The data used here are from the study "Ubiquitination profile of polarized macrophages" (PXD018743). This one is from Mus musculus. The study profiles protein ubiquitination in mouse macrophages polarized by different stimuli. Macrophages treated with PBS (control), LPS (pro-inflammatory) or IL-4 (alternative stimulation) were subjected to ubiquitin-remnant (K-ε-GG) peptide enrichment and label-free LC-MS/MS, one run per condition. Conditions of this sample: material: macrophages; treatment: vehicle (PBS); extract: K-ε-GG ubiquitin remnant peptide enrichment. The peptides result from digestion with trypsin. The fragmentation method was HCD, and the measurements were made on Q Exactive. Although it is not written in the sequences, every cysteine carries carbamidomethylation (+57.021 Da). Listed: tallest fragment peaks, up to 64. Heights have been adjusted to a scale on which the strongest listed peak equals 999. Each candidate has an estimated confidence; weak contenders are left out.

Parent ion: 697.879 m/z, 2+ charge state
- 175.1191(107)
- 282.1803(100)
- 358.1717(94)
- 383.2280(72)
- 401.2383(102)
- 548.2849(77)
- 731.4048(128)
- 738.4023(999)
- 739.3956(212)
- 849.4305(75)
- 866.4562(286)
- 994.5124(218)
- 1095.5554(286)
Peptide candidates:
#1 VSITQQPSK[GG]HR	0.99
Elemental formula: C58H99N21O19
Theoretical neutral mass: 1393.7426 Da
Backbone bonds with an ion: 5 of 10
Protein: Serine/threonine-protein kinase PLK2 (Plk2, P53351)
Residues: 402-412
Species: Mus musculus
Ions assigned: y1+ 175.1191 | b3-H2O+ 282.1803 | internal TQQ 358.1717 | b4-H2O+ 383.2280 | b4+ 401.2383 | y8++ 548.2849 | y5+ 738.4023 | y6-NH3+ 849.4305 | y6+ 866.4562 | y7+ 994.5124 | y8+ 1095.5554